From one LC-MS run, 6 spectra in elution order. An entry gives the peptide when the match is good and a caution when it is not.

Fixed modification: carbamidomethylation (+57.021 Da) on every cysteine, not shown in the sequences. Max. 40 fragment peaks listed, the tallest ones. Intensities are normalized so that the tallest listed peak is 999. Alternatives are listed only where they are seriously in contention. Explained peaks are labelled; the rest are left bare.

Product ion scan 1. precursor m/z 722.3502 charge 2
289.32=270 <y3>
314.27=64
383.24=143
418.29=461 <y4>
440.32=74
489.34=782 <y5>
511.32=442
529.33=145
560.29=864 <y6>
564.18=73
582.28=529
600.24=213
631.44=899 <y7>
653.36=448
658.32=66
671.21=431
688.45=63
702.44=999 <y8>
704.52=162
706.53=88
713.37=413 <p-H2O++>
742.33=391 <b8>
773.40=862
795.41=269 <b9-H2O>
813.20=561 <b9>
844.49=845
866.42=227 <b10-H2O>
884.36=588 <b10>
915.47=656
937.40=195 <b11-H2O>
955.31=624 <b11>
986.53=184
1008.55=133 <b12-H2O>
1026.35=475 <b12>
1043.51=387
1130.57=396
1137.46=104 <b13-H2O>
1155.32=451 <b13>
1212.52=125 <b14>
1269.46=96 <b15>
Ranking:
* GPGGE[Methyl]SRSAAAAEGGR (confidence 0.60)
* GPGGESR[Methyl]SAAAAEGGR (confidence 0.20)
Too few site-determining ions to place the modification firmly.

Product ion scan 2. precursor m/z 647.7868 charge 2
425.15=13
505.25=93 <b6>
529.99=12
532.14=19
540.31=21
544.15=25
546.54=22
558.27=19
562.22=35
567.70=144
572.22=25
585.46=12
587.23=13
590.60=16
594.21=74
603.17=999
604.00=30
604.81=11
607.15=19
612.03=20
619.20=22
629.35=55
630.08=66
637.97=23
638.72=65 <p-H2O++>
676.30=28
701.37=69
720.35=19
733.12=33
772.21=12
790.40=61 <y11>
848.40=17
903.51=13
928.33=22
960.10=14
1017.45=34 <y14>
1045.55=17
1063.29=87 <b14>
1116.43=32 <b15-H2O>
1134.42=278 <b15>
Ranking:
* GGYGGLGGGGDSGAAAA (confidence 0.99)

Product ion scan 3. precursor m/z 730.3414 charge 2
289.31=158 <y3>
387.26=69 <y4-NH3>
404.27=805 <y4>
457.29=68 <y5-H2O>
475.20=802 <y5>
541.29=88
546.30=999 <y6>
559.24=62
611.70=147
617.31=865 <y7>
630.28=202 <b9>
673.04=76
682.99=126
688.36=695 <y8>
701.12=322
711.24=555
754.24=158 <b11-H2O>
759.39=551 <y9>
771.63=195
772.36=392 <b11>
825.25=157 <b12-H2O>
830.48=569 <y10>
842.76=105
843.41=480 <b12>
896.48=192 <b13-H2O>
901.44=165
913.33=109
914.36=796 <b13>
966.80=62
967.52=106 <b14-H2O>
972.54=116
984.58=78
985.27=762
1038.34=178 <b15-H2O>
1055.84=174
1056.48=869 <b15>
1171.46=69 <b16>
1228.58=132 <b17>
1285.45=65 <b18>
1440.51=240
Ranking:
* GGSGGQ[Deamidated]GAGAAAAAADGGR (confidence 0.85)
* GGSGGQGAGAAAAAADGGR selected as M+1 (confidence 0.05)
A deamidated peptide is hard to tell from a heavier isotope of the unmodified one.

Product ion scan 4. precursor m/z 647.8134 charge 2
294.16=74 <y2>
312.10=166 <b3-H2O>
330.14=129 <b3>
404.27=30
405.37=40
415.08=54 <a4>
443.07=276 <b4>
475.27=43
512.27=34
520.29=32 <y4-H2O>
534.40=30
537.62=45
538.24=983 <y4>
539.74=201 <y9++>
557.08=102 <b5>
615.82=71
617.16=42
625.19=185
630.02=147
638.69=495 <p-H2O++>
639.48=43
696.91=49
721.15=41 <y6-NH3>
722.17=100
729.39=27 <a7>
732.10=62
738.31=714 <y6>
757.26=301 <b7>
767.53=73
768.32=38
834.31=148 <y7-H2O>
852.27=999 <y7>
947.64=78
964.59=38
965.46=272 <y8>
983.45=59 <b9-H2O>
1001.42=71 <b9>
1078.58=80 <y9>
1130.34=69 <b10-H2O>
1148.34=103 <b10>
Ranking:
* DTLINSIN[Deamidated]EM[Oxidation]K (confidence 0.98)

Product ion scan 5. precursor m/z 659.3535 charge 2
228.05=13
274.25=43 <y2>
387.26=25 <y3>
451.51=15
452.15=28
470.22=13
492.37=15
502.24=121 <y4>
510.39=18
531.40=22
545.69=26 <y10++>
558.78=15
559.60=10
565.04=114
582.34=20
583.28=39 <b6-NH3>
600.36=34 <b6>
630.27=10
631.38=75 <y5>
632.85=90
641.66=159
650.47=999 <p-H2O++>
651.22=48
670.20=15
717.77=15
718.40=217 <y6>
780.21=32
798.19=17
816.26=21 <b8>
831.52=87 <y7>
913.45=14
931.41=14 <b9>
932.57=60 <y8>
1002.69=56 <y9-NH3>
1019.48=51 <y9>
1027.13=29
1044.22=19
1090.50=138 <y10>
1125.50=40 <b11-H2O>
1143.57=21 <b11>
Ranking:
* QVASTLSEN[Deamidated]LVR (confidence 0.99)

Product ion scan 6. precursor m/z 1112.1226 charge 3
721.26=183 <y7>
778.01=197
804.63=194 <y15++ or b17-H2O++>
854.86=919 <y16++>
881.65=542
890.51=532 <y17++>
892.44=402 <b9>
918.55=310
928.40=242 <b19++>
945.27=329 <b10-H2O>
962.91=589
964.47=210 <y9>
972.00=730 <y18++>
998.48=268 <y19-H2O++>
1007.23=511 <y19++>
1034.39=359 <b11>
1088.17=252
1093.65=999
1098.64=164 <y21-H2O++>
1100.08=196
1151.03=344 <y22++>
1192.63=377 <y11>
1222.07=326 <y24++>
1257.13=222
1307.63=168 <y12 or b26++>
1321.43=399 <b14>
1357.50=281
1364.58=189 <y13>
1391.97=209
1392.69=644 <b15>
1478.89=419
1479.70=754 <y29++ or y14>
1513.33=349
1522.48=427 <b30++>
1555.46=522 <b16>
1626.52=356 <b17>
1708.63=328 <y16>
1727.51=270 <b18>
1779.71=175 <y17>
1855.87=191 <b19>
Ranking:
* M[Oxidation]DGGDQNSAAASSLAYATQN[Deamidated]GDNNQDSDDLGSK (confidence 0.85)

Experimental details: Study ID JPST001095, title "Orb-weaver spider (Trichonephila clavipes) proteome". Origin (species): Trichonephila clavipes. Proteomic characterisation of dragline silk from the orb-weaver spider Trichonephila clavipes. Three silk samples were each injected twice; there are no experimental groups. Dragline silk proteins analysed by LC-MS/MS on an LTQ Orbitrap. Conditions of this sample: material: dragline silk. The proteins had been digested by trypsin. MS used: LTQ Orbitrap. Fragment m/z values are accurate only to about 0.5.